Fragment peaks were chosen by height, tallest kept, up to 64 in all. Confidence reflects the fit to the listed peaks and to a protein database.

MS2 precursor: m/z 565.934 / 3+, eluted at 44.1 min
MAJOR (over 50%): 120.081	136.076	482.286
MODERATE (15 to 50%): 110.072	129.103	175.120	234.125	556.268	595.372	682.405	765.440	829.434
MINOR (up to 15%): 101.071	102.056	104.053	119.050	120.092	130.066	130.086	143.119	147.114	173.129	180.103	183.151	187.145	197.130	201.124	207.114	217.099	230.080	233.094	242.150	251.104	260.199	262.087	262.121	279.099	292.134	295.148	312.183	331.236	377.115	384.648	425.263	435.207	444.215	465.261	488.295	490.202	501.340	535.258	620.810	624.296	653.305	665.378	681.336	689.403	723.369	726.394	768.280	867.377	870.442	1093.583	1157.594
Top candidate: YDLM[Oxidation]NDVM[Oxidation]SLGIHR [99%]
Elemental formula: C71H114N20O24S2 | Explained intensity: 56% | Backbone bonds with an ion: 10 of 13 | Protein: 2-methoxy-6-polyprenyl-1,4-benzoquinol methylase, mitochondrial (COQ5, P49017) | Residues: 78-91 | Protein's organism: Saccharomyces cerevisiae | Order not fixed by the main ion series: Y1-D2, L3-M4, N5-D6
Explained peaks:
m/z 104.053: M immonium
m/z 110.072: H immonium
m/z 136.076: Y immonium
m/z 173.129: internal SL-CO
m/z 175.120: y1
m/z 201.124: internal SL
m/z 230.080: internal ND
m/z 251.104: a2
m/z 262.087: internal M[Oxidation]N
m/z 279.099: b2
m/z 295.148: y2-NH3
m/z 312.183: y2
m/z 377.115: internal M[Oxidation]ND
m/z 425.263: y3
m/z 465.261: y4-NH3
m/z 482.286: y4
m/z 490.202: internal DLM[Oxidation]N
m/z 595.372: y5
m/z 665.378: y6-NH3
m/z 682.405: y6
m/z 765.440: y7-CH4SO
m/z 768.280: b6
m/z 829.434: y7
m/z 867.377: b7
m/z 1093.583: y10-CH4SO
m/z 1157.594: y10

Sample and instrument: Sample species: Saccharomyces cerevisiae. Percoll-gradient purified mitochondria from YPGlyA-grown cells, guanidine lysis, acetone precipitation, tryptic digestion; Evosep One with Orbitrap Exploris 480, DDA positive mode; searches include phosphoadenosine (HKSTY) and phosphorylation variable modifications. Sample conditions: material: mitochondria; genotype: fmp40 deletion; method: Orbitrap Exploris 480, DDA positive mode. Proteins were digested with trypsin. The method of fragmentation was HCD.